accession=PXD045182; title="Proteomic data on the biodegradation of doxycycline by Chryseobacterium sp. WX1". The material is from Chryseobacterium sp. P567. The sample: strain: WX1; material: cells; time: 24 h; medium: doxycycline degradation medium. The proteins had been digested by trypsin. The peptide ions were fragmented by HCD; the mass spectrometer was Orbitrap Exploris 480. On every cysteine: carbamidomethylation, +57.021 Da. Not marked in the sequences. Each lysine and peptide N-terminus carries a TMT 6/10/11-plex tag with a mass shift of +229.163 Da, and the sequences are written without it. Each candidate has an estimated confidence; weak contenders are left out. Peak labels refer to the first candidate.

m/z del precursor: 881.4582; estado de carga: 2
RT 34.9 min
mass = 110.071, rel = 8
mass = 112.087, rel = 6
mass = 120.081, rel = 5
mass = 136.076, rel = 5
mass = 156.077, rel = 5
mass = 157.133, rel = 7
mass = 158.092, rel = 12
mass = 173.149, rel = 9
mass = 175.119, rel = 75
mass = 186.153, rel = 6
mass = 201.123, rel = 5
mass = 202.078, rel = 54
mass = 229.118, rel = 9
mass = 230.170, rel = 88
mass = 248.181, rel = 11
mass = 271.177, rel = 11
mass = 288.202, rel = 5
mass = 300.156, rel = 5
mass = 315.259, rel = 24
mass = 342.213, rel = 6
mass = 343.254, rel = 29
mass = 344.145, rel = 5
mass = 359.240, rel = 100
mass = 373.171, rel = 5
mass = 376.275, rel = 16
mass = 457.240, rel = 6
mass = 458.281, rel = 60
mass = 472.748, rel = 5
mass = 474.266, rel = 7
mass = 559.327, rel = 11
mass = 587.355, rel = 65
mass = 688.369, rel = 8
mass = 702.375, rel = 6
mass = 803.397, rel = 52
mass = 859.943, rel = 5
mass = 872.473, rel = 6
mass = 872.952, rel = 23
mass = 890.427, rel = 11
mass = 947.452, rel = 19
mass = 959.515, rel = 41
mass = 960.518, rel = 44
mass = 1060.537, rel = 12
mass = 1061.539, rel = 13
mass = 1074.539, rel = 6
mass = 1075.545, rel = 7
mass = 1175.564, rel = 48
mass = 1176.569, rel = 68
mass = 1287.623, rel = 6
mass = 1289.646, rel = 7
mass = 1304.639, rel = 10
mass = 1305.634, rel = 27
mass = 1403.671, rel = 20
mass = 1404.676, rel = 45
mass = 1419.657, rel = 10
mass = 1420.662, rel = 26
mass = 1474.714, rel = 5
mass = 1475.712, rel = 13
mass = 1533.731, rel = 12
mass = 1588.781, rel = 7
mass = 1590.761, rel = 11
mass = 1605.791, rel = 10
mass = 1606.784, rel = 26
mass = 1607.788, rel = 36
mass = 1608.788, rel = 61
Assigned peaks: y1 = 175.12, y2 = 288.20, y3 = 359.24, y4 = 474.27, y5 = 587.36, y6 = 702.38, y9 = 959.52, y10 = 1074.54, y12 = 1304.64, y13 = 1419.66, b1 = 343.25, b2 = 458.28, b4 = 688.37, b5 = 803.40, b6 = 890.43, b7 = 947.45, b8 = 1060.54, b9 = 1175.56, b11 = 1403.67, b12 = 1474.71, y1-17 = 158.09, y2-17 = 271.18, y3-17 = 342.21, y4-17 = 457.24, a1 = 315.26, a3 = 559.33, internal LD-28 = 201.12, internal LD = 229.12, internal IDA = 300.16, internal DID = 344.15, internal DSGL = 373.17, imm(R-17) = 112.09, whole tag = 230.17, y9 isotope = 960.52, b8 isotope = 1061.54, y10 isotope = 1075.55, b9 isotope = 1176.57
Assignment: LDETDSGLDIDALR
Reliability: 0.98
Next best: none found
Modified residues: only the fixed ones
Elemental formula: C71[13C]4H125N18[15N]O29
Theoretical neutral mass: 1760.8995 Da
Precursor neutral mass: 1760.902 Da
Peptide ends: one end was not made by the enzyme
Order not fixed by the main ion series: E3-T4